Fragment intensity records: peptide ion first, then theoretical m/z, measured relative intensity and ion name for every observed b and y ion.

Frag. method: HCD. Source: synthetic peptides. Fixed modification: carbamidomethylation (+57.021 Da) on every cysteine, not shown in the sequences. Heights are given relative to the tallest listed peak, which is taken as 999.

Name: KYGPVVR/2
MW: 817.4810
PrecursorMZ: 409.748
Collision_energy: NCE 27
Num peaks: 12
175.12 82 y1+
235.66 15 y4++
264.17 17 y5++
274.19 12 y2+
292.17 62 b2+
345.70 7 y6++
349.19 14 b3+
470.31 105 y4+
527.33 919 y5+
545.31 10 b5+
644.38 10 b6+
690.39 999 y6+

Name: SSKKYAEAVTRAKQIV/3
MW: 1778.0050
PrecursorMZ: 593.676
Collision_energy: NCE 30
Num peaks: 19
118.09 160 y1+
175.07 83 b2+
216.13 255 b4++
231.17 465 y2+
303.17 130 b3+
431.26 238 b4+
433.22 89 b8++
493.31 203 y9++
557.83 98 y10++
611.33 188 b11++
674.88 550 y12++
710.90 828 b13++
738.93 740 y13++
774.93 999 b14++
802.98 139 y14++
815.51 153 y7+
831.47 152 b15++
865.44 157 b8+
985.62 80 y9+

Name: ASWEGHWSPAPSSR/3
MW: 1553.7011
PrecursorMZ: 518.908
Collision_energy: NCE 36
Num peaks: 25
159.08 128 b2+
175.12 118 y1+
223.62 173 y4++
262.15 37 y2+
307.67 53 y6++
349.18 143 y3+
446.24 999 y4+
474.20 6 b4+
512.75 69 y9++
517.27 160 y5+
541.26 50 y10++
605.78 45 y11++
614.33 825 y6+
668.28 73 b6+
690.80 23 b13++
698.82 35 y12++
701.36 567 y7+
742.34 25 y13++
854.36 23 b7+
887.44 465 y8+
941.39 64 b8+
1024.50 18 y9+
1038.44 7 b9+
1081.52 53 y10+
1210.56 19 y11+

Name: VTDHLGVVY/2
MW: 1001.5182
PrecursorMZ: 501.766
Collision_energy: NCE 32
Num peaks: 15
182.08 826 y1+
201.12 14 b2+
281.15 135 y2+
312.16 14 b6++
316.15 4 b3+
361.70 5 b7++
453.21 169 b4+
550.32 2 y5+
566.29 220 b5+
623.31 699 b6+
687.38 7 y6+
722.38 999 b7+
802.41 12 y7+
821.45 184 b8+
903.46 24 y8+

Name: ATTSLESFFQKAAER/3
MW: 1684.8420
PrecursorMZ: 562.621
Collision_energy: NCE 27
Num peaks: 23
173.09 150 b2+
175.12 23 y1+
287.67 15 y5++
304.16 3 y2+
351.70 5 y6++
361.17 14 b4+
375.20 25 y3+
425.23 26 y7++
446.24 62 y4+
474.26 6 b5+
498.77 42 y8++
542.28 214 y9++
574.33 45 y5+
606.80 447 y10++
663.35 395 y11++
702.39 42 y6+
706.86 608 y12++
757.39 999 y13++
807.91 58 y14++
849.46 40 y7+
996.53 17 y8+
1083.56 42 y9+
1212.60 13 y10+

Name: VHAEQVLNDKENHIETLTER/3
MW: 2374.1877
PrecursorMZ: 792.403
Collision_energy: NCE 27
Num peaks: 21
175.12 43 y1+
237.13 459 b2+
308.17 159 b3+
437.21 54 b4+
556.79 78 y9++
565.27 49 b5+
664.34 60 b6+
685.36 142 y11++
742.87 39 y12++
748.38 108 y6+
757.87 113 b13++
799.89 55 y13++
814.41 104 b14++
856.43 173 y14++
861.47 93 y7+
905.97 133 y15++
970.00 122 y16++
998.53 39 y8+
1006.50 47 b9+
1034.52 228 y17++
1070.04 999 y18++

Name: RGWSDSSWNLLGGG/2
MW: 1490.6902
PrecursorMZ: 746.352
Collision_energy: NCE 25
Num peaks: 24
133.06 92 y2+
190.08 207 y3+
214.13 41 b2+
303.17 377 y4+
388.67 6 b7++
400.21 53 b3+
416.25 81 y5+
481.71 115 b8++
487.24 40 b4+
538.73 652 b9++
595.27 999 b10++
602.27 110 b5+
651.81 106 b11++
680.33 96 b12++
689.30 97 b6+
708.84 28 b13++
716.37 13 y7+
776.33 245 b7+
803.40 6 y8+
962.41 249 b8+
1076.45 894 b9+
1189.54 911 b10+
1302.62 170 b11+
1359.64 20 b12+

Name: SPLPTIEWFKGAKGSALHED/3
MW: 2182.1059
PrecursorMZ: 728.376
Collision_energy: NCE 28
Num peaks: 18
134.04 25 y1+
185.09 216 b2+
263.09 18 y2+
298.18 171 b3+
400.15 60 y3+
492.74 23 y10++
513.23 13 y4+
723.36 45 y13++
787.88 59 y14++
844.43 40 y15++
892.49 18 b17++
894.95 83 y16++
924.48 15 b8+
943.48 999 y17++
961.02 15 b18++
984.47 45 y10+
1000.02 123 y18++
1112.57 16 y11+

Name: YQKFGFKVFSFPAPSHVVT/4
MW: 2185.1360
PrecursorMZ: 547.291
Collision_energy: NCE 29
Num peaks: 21
110.07 108 H immonium
120.07 192 y1+
219.13 43 y2+
292.13 318 b2+
320.18 251 y6++
404.22 219 y8++
420.22 46 b3+
455.26 88 y4+
492.93 43 b12+++
499.78 33 b8++
542.29 48 y5+
567.29 78 b4+
573.31 96 b9++
616.83 148 b10++
623.65 53 b16+++
624.31 94 b5+
639.35 997 y6+
690.36 999 b11++
710.38 141 y7+
771.38 108 b6+
807.44 158 y8+

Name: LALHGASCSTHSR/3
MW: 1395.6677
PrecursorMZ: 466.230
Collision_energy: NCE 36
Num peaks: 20
175.12 395 y1+
185.13 480 b2+
200.11 265 y3++
250.63 137 y4++
262.15 611 y2+
294.15 103 y5++
374.16 211 y6++
399.21 925 y3+
417.68 253 y7++
435.27 127 b4+
453.20 99 y8++
481.71 310 y9++
500.26 504 y4+
550.24 557 y10++
563.33 90 b6+
587.29 806 y5+
747.32 407 y6+
834.35 536 y7+
905.39 294 y8+
962.41 999 y9+